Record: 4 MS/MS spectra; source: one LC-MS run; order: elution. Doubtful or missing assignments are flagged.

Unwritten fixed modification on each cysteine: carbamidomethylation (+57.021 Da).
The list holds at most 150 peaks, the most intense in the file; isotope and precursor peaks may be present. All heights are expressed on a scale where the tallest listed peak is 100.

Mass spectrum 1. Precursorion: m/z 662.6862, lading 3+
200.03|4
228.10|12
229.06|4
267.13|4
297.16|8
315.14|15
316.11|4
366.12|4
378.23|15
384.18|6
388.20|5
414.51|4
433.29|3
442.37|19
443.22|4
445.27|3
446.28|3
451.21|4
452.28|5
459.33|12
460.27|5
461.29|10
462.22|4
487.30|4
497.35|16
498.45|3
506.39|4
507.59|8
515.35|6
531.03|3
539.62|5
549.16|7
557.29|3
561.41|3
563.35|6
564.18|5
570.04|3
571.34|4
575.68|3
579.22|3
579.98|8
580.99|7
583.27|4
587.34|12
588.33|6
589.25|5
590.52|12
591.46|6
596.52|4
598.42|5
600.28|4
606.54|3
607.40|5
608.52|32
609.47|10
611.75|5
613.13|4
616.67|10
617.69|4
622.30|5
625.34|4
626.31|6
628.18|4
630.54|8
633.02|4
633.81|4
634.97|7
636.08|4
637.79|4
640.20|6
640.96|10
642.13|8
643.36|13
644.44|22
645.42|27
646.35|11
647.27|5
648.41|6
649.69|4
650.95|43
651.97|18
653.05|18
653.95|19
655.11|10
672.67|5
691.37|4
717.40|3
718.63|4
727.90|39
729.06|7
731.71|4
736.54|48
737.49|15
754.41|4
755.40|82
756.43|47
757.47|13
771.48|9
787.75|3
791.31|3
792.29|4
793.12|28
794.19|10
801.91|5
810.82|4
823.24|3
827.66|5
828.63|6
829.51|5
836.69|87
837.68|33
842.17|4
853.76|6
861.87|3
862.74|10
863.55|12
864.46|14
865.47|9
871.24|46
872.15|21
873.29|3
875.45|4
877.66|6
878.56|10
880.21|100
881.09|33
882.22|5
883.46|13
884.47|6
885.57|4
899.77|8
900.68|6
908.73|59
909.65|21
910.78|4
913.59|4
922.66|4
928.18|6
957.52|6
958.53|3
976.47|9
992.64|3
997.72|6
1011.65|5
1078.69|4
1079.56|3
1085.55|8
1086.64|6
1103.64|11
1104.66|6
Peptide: K[Acetyl]GSSLQQGFQKPAQAVNR (98%)
Elemental formula: C85H140N28O27
Fragment assignments: 388.20 y3, 459.33 y4, 587.34 y5, 755.40 y7, 378.23 y7 2+, 883.46 y8, 1011.65 y9, 579.98 y10 2+, 608.52 y11 2+, 736.54 y13 2+, 793.12 y14 2+, 836.69 y15 2+, 880.21 y16 2+, 908.73 y17 2+, 228.10 b2, 315.14 b3, 515.35 b5, 643.36 b6, 771.48 b7, 1103.64 b10, 616.67 b11 2+, 297.16 b3-H2O, 1085.55 b10-H2O, 442.37 y8 2+ or y4-NH3, 460.27 y4 isotope, 588.33 y5 isotope, 756.43 y7 isotope, 884.47 y8 isotope, 1086.64 b10-H2O isotope, 1104.66 b10 isotope

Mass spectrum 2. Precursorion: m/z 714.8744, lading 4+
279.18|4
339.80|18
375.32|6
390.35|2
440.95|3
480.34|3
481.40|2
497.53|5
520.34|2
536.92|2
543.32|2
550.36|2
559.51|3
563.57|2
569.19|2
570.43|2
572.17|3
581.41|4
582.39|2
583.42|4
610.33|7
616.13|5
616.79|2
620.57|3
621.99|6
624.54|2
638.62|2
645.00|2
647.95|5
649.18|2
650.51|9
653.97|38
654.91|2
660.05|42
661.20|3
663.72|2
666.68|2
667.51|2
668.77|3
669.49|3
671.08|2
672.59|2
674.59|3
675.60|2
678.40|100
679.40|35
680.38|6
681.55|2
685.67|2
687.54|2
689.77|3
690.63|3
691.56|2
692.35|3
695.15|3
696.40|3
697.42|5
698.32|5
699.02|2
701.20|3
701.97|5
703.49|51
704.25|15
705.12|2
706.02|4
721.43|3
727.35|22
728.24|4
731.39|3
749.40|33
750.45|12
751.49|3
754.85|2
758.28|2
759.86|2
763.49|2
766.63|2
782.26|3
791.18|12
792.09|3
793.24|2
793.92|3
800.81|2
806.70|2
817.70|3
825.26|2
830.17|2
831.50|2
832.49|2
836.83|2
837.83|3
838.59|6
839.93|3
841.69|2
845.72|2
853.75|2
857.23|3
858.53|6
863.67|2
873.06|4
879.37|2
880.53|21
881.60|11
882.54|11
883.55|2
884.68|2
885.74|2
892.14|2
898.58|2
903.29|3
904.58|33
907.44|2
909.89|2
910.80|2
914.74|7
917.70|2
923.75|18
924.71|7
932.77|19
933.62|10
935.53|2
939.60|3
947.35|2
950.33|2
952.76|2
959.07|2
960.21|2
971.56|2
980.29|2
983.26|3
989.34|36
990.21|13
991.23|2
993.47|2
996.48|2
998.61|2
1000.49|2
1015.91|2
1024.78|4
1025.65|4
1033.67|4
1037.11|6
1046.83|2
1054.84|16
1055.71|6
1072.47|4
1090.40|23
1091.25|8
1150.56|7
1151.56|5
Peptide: LIHARGTNLNKAM[Oxidation]TLQEAEAFVGAER (90%)
Elemental formula: C122H202N38O39S
Source protein: Plexin-B2 (PLXNB2, O15031)
Residues: 1111-1136
Fragment assignments: 678.40 y6, 339.80 y6 2+, 727.35 b20 3+, 703.49 y19 3+ or b19 3+, 749.40 y7 or b7, 1054.84 y19 2+ or b19 2+, 1090.40 b20 2+ or b10, 679.40 y6 isotope

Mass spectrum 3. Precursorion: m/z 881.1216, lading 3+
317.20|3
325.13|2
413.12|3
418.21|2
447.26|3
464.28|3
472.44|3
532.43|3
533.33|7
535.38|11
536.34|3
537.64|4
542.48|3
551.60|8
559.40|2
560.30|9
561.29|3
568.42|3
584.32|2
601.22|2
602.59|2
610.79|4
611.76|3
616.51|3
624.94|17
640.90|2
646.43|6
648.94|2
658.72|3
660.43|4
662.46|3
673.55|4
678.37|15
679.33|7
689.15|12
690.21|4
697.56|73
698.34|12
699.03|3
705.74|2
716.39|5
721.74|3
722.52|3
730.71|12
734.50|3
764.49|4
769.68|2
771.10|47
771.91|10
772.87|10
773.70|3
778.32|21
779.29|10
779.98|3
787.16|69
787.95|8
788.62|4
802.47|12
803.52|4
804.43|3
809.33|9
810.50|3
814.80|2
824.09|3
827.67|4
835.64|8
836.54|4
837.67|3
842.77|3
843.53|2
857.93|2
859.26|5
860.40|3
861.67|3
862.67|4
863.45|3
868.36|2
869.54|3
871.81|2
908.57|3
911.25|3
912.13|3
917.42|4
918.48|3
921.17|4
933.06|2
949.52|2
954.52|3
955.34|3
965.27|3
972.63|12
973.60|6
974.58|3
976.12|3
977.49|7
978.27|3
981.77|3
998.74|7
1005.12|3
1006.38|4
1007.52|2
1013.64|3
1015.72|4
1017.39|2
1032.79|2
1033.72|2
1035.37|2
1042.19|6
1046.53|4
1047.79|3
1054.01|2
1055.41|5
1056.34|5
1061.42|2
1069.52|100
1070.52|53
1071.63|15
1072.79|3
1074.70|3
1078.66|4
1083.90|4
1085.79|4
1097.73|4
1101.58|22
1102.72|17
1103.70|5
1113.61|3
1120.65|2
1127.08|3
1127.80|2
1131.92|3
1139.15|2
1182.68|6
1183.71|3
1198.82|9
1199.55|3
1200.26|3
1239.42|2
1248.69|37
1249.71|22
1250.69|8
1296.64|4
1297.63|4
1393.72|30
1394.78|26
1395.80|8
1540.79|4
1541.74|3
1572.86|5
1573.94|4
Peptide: NK[Acetyl]KFELGLEFPNLPYYIDGDVK (50%); or NKK[Acetyl]FELGLEFPNLPYYIDGDVK (45%)
The peaks do not settle the modification site.
Source protein: Glutathione S-transferase class-mu 26 kDa isozyme (P08515)
Residues: 43-64
Fragment assignments, assuming the first: 418.21 y4, 533.33 y5, 646.43 y6, 809.33 y7, 1069.52 y9, 535.38 y9 2+, 1182.68 y10, 1296.64 y11, 1393.72 y12, 697.56 y12 2+, 1540.79 y13, 771.10 y13 2+, 560.30 b4, 802.47 b6, 1101.58 b9, 1248.69 b10, 624.94 b10 2+, 730.71 b12 2+, 1572.86 b13, 787.16 b13 2+, 1198.82 b20 2+, 835.64 b14 2+ or y14 2+, 972.63 b8 or y8, 561.29 b4 isotope, 803.52 b6 isotope, 810.50 y7 isotope, 1070.52 y9 isotope, 1102.72 b9 isotope, 1183.71 y10 isotope, 1249.71 b10 isotope, 1297.63 y11 isotope, 1394.78 y12 isotope, 1541.74 y13 isotope, 1573.94 b13 isotope

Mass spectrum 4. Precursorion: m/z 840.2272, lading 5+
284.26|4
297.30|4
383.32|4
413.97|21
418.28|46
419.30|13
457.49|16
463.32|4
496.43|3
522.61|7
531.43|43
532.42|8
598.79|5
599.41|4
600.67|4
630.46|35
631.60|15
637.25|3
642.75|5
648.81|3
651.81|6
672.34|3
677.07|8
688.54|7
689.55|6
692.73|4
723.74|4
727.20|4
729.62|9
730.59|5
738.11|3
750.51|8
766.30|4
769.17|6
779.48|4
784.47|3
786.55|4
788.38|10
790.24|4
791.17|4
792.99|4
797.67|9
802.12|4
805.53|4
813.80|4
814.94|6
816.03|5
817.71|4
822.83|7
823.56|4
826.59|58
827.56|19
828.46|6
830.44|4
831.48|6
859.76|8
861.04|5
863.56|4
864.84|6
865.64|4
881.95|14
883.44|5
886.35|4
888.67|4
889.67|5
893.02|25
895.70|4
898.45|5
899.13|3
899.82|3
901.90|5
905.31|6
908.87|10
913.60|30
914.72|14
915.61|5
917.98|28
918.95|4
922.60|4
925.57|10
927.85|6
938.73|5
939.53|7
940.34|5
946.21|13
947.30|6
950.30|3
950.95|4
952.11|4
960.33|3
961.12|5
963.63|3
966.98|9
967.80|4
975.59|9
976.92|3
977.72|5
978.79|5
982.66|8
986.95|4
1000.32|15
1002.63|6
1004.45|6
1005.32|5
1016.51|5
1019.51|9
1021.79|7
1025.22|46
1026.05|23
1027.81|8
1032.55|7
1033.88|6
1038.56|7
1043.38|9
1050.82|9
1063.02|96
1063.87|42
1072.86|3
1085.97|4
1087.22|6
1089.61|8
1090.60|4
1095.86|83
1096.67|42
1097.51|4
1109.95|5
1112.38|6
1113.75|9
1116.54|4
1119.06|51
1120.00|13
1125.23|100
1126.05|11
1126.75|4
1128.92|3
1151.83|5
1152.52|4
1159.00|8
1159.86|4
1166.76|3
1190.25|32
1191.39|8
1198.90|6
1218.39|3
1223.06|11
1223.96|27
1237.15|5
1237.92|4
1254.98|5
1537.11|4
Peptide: YHMGFSSDFQTDGGLVHLALAFNPSHLEIVSPVVIGSVR (99%)
Elemental formula: C191H290N50O55S
Fragment assignments: 418.28 y4, 531.43 y5, 630.46 y6, 729.62 y7, 826.59 y8, 413.97 y8 2+, 913.60 y9, 457.49 y9 2+, 975.59 y18 2+, 908.87 y26 3+, 1000.32 y29 3+, 1032.55 b19 2+, 1025.22 b28 3+, 1095.86 b30 3+, 1190.25 b33 3+, 1223.06 b34 3+, 419.30 y4 isotope, 532.42 y5 isotope, 631.60 y6 isotope, 730.59 y7 isotope, 827.56 y8 isotope, 914.72 y9 isotope

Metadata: Proteolysis: trypsin. Precursors were fragmented using CID; instrument: LTQ Orbitrap Elite. Expect fragment mass errors of up to 0.5 m/z.